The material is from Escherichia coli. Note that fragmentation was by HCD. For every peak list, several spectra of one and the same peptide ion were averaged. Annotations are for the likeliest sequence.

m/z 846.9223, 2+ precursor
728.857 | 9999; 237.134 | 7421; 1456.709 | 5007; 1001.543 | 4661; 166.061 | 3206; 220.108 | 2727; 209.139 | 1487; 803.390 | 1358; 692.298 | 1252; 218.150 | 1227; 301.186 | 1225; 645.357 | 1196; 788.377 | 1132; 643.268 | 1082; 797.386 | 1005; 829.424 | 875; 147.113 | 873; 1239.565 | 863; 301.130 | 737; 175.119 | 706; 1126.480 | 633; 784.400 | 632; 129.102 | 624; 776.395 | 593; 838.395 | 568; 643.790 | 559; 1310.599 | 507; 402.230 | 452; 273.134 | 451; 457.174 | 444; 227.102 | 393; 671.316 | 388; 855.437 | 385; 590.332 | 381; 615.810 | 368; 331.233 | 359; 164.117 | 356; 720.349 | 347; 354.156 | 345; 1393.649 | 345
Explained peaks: 147.11 y1+, 218.15 y2+, 331.23 y3+, 590.33 y6+, 776.40 y8+, 1001.54 y10+, 615.81 y12++, 1456.71 y14+, 728.86 y14++, 797.39 y15++, 237.13 b2+, 692.30 b6+, 129.10 y1-H2O+, 720.35 y14-NH3++, 788.38 y15-H2O++, 209.14 a2+, 227.10 int(PE)
Candidates, best first: {"VHPENDPKGEGMAIAK": "confident"}
PTMs: none
Protein: Ketol-acid reductoisomerase (NADP(+)) (ilvC, P05793)
Residues: 177-192
Organism: Escherichia coli
Stretches of unproven order: P3-E4, N5-D6, P7-K8, G9-E10, G11-A13